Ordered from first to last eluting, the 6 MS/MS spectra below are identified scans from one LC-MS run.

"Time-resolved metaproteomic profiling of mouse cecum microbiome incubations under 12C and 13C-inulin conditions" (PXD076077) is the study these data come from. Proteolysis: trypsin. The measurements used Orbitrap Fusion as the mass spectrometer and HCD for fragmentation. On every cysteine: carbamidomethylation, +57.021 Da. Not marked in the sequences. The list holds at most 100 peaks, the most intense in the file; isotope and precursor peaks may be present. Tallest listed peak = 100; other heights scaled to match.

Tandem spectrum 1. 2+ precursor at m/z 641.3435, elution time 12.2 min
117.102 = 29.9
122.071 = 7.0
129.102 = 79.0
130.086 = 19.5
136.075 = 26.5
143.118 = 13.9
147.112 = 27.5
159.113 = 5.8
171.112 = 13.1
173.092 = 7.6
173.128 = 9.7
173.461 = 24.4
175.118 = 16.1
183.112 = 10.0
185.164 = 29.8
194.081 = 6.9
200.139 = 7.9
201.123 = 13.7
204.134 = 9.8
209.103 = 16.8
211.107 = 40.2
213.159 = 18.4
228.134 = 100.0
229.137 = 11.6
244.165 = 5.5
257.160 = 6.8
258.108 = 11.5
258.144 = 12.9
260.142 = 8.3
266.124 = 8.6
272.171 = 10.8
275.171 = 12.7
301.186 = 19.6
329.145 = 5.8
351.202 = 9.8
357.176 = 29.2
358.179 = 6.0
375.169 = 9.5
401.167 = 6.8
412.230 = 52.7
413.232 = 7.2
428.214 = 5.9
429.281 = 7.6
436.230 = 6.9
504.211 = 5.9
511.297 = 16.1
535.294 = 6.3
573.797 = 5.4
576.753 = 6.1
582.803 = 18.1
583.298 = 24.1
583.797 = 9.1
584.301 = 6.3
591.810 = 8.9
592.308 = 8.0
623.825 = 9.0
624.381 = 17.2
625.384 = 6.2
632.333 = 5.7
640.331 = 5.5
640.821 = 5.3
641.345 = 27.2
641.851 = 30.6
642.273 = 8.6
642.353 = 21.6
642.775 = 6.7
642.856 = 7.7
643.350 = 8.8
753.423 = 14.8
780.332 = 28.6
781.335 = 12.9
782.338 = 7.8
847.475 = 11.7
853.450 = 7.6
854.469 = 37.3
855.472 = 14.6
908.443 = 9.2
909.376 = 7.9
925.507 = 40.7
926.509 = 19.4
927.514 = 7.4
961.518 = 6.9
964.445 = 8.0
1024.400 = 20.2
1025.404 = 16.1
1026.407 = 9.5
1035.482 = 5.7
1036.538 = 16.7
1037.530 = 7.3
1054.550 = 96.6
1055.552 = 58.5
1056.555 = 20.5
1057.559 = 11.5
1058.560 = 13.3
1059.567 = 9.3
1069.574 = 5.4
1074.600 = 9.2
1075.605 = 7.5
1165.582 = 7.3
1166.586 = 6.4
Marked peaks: 147.112 [y1+ +K]; 275.171 [y2+ +Q]; 412.230 [y3+ +H]; 511.297 [y4+ +V]; 624.381 [y5+ +L]; 753.423 [y6+ +E]; 854.469 [y7+ +T]; 925.507 [y8+ +A]; 1054.550 [y9+ +E]; 591.810 [y10++ +Q]; 228.134 [b2+ +VQ]; 357.176 [b3+ +E]; 428.214 [b4+ +A]; 129.102 [y1-H2O+]; 130.086 [y1-NH3+]; 257.160 [y2-H2O+]; 258.144 [y2-NH3+]; 1036.538 [y9-H2O+]; 1165.582 [y10-NH3+]; 582.803 [y10-H2O++]; 583.298 [y10-NH3++]; 211.107 [b2-NH3+]; 200.139 [a2+]; 632.333 [prec-H2O++]; 641.345 [prec++]; 173.092 [AT internal]; 258.108 [QE internal]; 266.124 [HQ internal]; 329.145 [QEA internal]; 229.137 [b2+ iso1]; 358.179 [b3+ iso1]; 413.232 [y3+ iso1]; 583.797 [y10-NH3++ iso1]; 584.301 [y10-NH3++ iso2]; 592.308 [y10++ iso1]; 625.384 [y5+ iso1]; 641.851 [prec++ iso1]; 642.353 [prec++ iso2]; 642.856 [prec++ iso3]; 855.472 [y7+ iso1]; 926.509 [y8+ iso1]; 927.514 [y8+ iso2]; 1055.552 [y9+ iso1]; 1056.555 [y9+ iso2]; 1057.559 [y9+ iso3]; 1166.586 [y10-NH3+ iso1]
ID: VQEATELVHQK - firm
PTMs: none | Theoretical neutral mass: 1280.6725 Da | Cleavages seen: 10 of 10 | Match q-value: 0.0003
Likely also present: IVEFQHVKPGK, 2+, precursor 641.37. Ions: 204.134 [y2+]; 213.159 [b2+]; 301.186 [y3+]; 429.281 [y4+]; 853.450 [b7+]; 1069.574 [y9+]

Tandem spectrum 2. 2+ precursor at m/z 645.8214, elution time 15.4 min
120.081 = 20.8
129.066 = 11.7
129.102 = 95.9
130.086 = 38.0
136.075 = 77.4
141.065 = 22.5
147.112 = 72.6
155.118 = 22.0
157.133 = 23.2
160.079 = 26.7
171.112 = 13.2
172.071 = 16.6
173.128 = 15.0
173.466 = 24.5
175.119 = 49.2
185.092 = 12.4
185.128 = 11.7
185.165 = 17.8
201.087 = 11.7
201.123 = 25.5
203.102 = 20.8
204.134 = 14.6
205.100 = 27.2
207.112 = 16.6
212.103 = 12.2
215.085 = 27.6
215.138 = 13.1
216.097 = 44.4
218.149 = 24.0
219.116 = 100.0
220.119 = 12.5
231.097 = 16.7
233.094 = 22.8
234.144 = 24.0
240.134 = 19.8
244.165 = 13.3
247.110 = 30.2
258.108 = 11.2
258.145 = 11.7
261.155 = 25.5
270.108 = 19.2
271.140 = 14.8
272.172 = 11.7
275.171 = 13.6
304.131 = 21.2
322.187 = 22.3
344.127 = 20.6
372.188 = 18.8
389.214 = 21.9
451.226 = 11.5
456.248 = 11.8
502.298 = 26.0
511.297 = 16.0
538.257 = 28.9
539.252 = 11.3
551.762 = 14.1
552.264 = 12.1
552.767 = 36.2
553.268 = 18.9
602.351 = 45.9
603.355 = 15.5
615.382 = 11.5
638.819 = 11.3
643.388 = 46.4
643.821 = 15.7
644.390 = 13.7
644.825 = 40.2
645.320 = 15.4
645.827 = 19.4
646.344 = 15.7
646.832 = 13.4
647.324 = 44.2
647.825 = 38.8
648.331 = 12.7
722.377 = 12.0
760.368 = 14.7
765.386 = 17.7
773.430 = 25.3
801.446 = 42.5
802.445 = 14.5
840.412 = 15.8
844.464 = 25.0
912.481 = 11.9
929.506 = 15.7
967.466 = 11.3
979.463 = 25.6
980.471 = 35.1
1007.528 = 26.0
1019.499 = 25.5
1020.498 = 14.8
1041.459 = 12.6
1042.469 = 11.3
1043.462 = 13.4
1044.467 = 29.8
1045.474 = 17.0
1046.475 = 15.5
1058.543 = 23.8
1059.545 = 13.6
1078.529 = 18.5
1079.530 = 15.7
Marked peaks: 147.112 [y1+ +K]; 261.155 [y2+ +N]; 389.214 [y3+ +Q]; 502.298 [y4+ +I]; 615.382 [y5+ +I]; 801.446 [y7+ +GE]; 929.506 [y8+ +Q]; 1058.543 [y9+ +E]; 233.094 [b2+ +MT]; 129.102 [y1-H2O+]; 130.086 [y1-NH3+]; 372.188 [y3-NH3+]; 912.481 [y8-NH3+]; 456.248 [y8-H2O++]; 215.085 [b2-H2O+]; 344.127 [b3-H2O+]; 205.100 [a2+]; 802.445 [y7+ iso1]; 1059.545 [y9+ iso1]
ID: MTEQGEIIQNK - firm
PTMs: none | Theoretical neutral mass: 1289.6286 Da | Cleavages seen: 8 of 10 | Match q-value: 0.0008

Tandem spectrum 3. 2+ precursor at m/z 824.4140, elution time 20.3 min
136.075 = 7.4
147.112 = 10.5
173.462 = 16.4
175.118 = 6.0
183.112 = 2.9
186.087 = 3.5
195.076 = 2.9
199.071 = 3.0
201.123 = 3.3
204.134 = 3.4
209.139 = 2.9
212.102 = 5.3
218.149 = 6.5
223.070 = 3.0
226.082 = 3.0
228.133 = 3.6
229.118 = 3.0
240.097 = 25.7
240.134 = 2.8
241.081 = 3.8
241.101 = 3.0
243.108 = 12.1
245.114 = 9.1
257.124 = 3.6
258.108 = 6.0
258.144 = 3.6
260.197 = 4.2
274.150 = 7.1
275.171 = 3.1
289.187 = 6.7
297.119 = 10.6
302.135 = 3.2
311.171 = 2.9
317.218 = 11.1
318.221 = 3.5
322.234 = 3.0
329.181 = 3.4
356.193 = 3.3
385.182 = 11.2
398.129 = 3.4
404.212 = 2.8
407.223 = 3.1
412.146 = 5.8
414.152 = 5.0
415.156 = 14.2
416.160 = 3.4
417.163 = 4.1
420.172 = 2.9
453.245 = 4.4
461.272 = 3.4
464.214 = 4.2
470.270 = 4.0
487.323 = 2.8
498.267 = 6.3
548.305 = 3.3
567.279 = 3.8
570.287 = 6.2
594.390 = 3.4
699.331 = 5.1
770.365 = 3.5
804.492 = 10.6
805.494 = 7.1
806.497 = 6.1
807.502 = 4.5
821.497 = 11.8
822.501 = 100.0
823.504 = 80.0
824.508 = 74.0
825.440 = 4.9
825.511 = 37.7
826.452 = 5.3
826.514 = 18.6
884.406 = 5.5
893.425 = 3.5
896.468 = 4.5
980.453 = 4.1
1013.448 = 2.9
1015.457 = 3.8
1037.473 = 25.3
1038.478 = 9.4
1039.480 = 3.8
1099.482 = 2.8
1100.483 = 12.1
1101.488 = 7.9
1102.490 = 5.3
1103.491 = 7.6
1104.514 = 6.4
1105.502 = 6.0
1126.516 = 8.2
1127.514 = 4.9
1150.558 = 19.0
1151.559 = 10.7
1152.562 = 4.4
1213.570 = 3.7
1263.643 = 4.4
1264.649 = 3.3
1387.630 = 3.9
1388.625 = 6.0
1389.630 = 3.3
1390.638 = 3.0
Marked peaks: 147.112 [y1+ +K]; 275.171 [y2+ +Q]; 461.272 [y4+ +SV]; 548.305 [y5+ +S]; 893.425 [y8+ +SEE]; 980.453 [y9+ +S]; 1037.473 [y10+ +G]; 1150.558 [y11+ +I]; 1263.643 [y12+ +I]; 257.124 [b3+ +AAN]; 385.182 [b4+ +Q]; 498.267 [b5+ +I]; 258.144 [y2-NH3+]; 240.097 [b3-NH3+]; 470.270 [a5+]; 356.193 [NQI internal]; 241.101 [b3-NH3+ iso1]; 1038.478 [y10+ iso1]; 1039.480 [y10+ iso2]; 1151.559 [y11+ iso1]; 1152.562 [y11+ iso2]; 1264.649 [y12+ iso1]
ID: AANQIIGSSEESSVQK - firm
PTMs: none | Theoretical neutral mass: 1646.8111 Da | Cleavages seen: 10 of 15 | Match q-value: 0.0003

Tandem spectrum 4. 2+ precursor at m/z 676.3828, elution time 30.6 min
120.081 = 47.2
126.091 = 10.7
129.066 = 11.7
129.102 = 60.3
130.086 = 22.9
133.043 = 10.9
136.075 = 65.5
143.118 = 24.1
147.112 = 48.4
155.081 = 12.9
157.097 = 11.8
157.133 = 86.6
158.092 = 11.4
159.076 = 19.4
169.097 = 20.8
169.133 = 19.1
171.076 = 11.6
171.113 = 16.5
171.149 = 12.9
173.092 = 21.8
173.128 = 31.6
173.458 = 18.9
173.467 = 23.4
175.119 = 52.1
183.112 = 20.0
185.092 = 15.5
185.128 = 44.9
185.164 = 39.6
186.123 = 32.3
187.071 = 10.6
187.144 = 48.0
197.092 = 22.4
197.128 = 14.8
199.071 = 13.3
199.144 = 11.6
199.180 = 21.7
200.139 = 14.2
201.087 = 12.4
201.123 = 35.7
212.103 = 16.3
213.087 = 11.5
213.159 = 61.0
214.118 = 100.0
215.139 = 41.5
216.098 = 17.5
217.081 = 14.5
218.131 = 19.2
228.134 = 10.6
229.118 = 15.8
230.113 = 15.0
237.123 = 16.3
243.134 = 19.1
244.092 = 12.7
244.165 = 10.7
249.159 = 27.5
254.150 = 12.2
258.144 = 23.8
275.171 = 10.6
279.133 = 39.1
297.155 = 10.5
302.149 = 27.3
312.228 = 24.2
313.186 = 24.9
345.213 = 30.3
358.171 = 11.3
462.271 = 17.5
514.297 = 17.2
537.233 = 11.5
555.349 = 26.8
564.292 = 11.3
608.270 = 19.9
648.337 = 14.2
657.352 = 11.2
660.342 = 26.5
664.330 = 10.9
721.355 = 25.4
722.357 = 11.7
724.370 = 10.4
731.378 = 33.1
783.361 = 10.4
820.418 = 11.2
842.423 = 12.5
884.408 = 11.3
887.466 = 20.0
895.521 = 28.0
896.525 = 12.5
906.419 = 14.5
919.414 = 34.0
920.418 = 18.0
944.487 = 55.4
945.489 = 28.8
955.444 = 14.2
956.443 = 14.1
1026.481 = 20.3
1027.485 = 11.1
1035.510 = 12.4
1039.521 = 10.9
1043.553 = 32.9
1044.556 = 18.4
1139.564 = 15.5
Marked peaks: 147.112 [y1+ +K]; 345.213 [y3+ +PT]; 555.349 [y5+ +PL]; 895.521 [y9+]; 159.076 [b2+ +TG]; 230.113 [b3+ +A]; 358.171 [b4+ +Q]; 129.102 [y1-H2O+]; 130.086 [y1-NH3+]; 212.103 [b3-H2O+]; 896.525 [y9+ iso1]
ID: TGAQVSGPVPLPTK - good
PTMs: none | Theoretical neutral mass: 1350.7507 Da | Cleavages seen: 7 of 13 | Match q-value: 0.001

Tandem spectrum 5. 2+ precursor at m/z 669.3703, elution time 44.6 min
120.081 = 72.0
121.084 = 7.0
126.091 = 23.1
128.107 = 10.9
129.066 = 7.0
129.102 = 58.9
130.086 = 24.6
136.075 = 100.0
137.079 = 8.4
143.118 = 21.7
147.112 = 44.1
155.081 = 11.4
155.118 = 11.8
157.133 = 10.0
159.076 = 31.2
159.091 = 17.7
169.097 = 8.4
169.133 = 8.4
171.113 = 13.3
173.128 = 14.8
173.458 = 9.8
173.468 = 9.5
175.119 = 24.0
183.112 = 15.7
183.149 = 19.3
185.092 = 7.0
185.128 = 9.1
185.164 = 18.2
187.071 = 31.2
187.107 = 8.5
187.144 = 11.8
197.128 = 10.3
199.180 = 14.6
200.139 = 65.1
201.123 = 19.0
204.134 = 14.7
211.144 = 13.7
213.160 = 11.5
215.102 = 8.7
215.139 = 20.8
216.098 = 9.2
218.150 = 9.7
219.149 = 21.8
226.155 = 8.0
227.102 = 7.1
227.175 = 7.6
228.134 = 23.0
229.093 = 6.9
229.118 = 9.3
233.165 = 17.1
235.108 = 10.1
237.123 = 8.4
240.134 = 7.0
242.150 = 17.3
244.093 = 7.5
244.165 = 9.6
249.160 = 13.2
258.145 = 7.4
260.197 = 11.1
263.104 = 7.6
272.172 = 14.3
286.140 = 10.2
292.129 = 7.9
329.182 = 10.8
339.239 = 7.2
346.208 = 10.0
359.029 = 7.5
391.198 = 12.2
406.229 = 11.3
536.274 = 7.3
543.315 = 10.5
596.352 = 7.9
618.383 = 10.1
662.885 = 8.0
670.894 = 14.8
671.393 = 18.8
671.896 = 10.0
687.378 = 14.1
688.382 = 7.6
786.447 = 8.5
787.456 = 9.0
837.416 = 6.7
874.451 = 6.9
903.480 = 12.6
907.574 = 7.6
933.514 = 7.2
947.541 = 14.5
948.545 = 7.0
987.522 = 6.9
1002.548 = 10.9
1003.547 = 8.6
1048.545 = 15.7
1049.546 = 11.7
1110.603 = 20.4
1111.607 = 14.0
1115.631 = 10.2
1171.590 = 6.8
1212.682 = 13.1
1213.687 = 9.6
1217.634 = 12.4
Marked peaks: 147.112 [y1+ +K]; 218.150 [y2+ +A]; 406.229 [y4+ +TS]; 618.383 [y6+ +IV]; 947.541 [y9+ +ETV]; 1110.603 [y10+ +Y]; 228.134 [b2+ +NL]; 391.198 [b3+ +Y]; 129.102 [y1-H2O+]; 130.086 [y1-NH3+]; 201.123 [y2-NH3+]; 200.139 [a2+]; 136.075 [immonium Y]; 137.079 [immonium Y iso1]; 948.545 [y9+ iso1]; 1111.607 [y10+ iso1]
ID: NLYETVIVTSAK - firm
PTMs: none | Theoretical neutral mass: 1336.7238 Da | Cleavages seen: 6 of 11 | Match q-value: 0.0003

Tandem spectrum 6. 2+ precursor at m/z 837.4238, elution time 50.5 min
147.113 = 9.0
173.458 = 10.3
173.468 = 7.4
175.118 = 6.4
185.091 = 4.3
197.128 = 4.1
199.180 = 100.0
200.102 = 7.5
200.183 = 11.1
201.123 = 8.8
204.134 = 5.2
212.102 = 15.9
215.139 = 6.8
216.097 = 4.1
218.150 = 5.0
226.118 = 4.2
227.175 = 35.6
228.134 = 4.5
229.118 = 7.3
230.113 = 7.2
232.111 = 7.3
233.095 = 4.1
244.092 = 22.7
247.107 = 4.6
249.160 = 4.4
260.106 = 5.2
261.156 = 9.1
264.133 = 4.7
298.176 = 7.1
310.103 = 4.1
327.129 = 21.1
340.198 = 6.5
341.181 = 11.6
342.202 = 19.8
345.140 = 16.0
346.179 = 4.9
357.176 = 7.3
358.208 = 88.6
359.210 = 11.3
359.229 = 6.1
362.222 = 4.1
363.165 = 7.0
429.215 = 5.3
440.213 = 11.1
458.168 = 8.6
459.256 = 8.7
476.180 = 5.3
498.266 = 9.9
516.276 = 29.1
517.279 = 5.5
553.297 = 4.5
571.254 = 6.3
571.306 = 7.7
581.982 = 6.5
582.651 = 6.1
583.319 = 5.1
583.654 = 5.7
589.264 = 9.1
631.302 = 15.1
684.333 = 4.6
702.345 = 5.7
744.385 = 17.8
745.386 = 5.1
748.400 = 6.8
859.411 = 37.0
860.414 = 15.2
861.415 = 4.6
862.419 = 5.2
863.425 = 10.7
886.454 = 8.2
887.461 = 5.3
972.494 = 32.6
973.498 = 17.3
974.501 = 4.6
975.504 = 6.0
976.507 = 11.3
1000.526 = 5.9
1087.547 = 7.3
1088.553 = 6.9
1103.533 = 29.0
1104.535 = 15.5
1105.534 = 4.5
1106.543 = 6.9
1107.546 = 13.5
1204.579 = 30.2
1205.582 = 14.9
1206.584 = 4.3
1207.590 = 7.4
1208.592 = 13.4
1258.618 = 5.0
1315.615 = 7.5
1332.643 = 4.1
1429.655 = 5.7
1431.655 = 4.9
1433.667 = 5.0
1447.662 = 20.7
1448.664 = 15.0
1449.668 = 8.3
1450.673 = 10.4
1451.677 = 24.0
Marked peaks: 147.113 [y1+ +K]; 261.156 [y2+ +N]; 358.208 [y3+ +P]; 459.256 [y4+ +T]; 516.276 [y5+ +G]; 631.302 [y6+ +D]; 744.385 [y7+ +L]; 859.411 [y8+ +D]; 972.494 [y9+ +I]; 1103.533 [y10+ +M]; 1204.579 [y11+ +T]; 1332.643 [y12+ +Q]; 1447.662 [y13+ +D]; 227.175 [b2+ +LI]; 342.202 [b3+ +D]; 571.306 [b5+ +QT]; 702.345 [b6+ +M]; 340.198 [y3-H2O+]; 341.181 [y3-NH3+]; 498.266 [y5-H2O+]; 1315.615 [y12-NH3+]; 1429.655 [y13-H2O+]; 553.297 [b5-H2O+]; 684.333 [b6-H2O+]; 199.180 [a2+]; 201.123 [ID-CO internal]; 212.102 [PN internal]; 216.097 [DQ-CO internal]; 229.118 [ID internal]; 230.113 [QT internal]; 233.095 [TM internal]; 244.092 [DQ internal]; 327.129 [DQT-H2O internal]; 345.140 [DQT internal]; 346.179 [TMI internal]; 357.176 [IDQ internal]; 476.180 [DQTM internal]; 200.183 [a2+ iso1]; 359.210 [y3+ iso1]; 517.279 [y5+ iso1]; 745.386 [y7+ iso1]; 860.414 [y8+ iso1]; 861.415 [y8+ iso2]; 973.498 [y9+ iso1]; 974.501 [y9+ iso2]; 1104.535 [y10+ iso1]; 1105.534 [y10+ iso2]; 1205.582 [y11+ iso1]; 1206.584 [y11+ iso2]; 1448.664 [y13+ iso1]; 1449.668 [y13+ iso2]; 1450.673 [y13+ iso3]
ID: LIDQTMIDLDGTPNK - firm
PTMs: none | Theoretical neutral mass: 1672.8342 Da | Cleavages seen: 13 of 14 | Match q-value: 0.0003